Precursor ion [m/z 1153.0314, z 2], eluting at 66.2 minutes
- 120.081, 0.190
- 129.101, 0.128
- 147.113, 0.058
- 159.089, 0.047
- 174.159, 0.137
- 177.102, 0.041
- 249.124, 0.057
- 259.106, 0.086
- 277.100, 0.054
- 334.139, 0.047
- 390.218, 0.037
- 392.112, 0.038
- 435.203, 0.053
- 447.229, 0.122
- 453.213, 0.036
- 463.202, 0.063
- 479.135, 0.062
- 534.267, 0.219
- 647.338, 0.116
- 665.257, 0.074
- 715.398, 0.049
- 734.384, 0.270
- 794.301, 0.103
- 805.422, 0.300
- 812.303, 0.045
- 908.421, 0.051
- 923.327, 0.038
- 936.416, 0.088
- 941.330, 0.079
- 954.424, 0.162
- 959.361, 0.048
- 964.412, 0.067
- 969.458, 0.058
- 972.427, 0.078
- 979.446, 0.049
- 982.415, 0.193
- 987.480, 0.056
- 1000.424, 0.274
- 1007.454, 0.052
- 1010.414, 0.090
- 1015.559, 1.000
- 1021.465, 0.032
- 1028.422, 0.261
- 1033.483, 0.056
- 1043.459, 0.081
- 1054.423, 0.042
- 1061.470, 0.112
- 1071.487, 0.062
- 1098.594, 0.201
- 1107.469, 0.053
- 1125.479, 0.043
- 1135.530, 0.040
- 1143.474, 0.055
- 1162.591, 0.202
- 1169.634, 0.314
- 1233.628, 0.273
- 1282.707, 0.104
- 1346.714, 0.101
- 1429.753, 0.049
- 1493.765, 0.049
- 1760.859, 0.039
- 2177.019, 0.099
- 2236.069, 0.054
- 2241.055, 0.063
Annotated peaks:
mz,ion
147.113,y1 +K
390.218,y3 +GW
447.229,y4 +G
534.267,y5 +S
734.384,y7 +SL
805.422,y8 +A
1015.559,y10 +PI
1162.591,y11 +M[+15.9949]
1233.628,y12 +A
1346.714,y13 +I
1493.765,y14 +M[+15.9949]
334.139,b3 +EFG
812.303,b7
1143.474,b10 +M[+15.9949]IA
129.101,y1-H2O
1098.594,y11-CH4SO
1169.634,y12-CH4SO
1282.707,y13-CH4SO
1429.753,y14-CH4SO
1760.859,y17-CH4SO
259.106,b2-H2O
463.202,b4-H2O
665.257,b6-H2O
794.301,b7-H2O
941.330,b8-H2O
1054.423,b9-H2O
249.124,a2
392.112,internal DEM[+15.9949]
120.081,imm. F
Best candidate: EFGFSDEM[+15.9949]IAM[+15.9949]PIASLSGGWK
Confidence: 99%
Mods: oxidation on M8 and oxidation on M11
Calculated monoisotopic mass: 2304.0443 Da
Error: +1.7 ppm
Bond coverage: 12 of 20
Precursor neutral mass: 2304.048 Da

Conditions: Protease: trypsin.